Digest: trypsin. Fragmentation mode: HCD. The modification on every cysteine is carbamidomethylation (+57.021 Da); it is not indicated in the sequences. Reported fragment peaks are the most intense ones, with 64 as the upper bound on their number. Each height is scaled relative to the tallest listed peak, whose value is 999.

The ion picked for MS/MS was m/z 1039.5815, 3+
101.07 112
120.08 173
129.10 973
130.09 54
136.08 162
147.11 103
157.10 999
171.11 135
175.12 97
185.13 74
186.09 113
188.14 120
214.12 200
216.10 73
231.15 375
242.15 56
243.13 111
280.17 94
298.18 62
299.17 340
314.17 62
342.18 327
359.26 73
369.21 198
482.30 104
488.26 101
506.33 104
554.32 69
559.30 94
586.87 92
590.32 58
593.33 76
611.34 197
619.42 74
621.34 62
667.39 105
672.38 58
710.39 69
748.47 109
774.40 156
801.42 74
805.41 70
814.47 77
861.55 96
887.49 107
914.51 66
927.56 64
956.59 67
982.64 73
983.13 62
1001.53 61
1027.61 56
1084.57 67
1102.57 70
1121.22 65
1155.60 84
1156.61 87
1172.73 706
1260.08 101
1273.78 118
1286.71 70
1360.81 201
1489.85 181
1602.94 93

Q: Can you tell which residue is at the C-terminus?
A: K, that is, lysine.

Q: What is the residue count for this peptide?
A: It contains 28 residues.

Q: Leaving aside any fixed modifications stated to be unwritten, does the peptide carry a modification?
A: Yes, modified as follows: carbamylation on the N-terminus.

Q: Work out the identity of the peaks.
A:
| m/z | ion |
|---|---|
| 147.11 | y_1 +K |
| 359.26 | y_3 +LV |
| 506.33 | y_4 +F |
| 619.42 | y_5 +L |
| 748.47 | y_6 +E |
| 861.55 | y_7 +I |
| 1172.73 | y_10 +PTL |
| 586.87 | y_10²⁺ |
| 1273.78 | y_11 +T |
| 1360.81 | y_12 +S |
| 1489.85 | y_13 +E |
| 1602.94 | y_14 +I |
| 157.10 | b_1 +[+43.0058]-I |
| 214.12 | b_2 +G |
| 342.18 | b_3 +Q |
| 710.39 | b_7 |
| 130.09 | y_1-NH3 |
| 621.34 | b_6-H2O |
| 129.10 | a_1 |
| 185.13 | int(IA) |
| 186.09 | int(GQ) |
| 216.10 | int(NT) |
| 243.13 | int(LE) |
| 280.17 | int(PSI-H2O) |
| 298.18 | int(PSI) |
| 314.17 | int(ALE) |
| 369.21 | int(PSIA) |
| 482.30 | int(PSIAL) |
| 554.32 | int(PTLIE) |
| 611.34 | int(PSIALE) |
| 101.07 | imm. Q |
| 120.08 | imm. F |
| 136.08 | imm. Y |

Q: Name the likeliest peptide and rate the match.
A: [+43.0058]-IGQPSIALEYINTAIESTPTLIELFLVK (99%)

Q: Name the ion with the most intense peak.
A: m/z 157.10 is b_1: the first residue (I), charge 1+.

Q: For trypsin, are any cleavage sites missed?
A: Count: 0.

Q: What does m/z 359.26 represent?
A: The ion observed at m/z 359.26 is y_3. It represents the last 3 residues (LVK), charge 1+.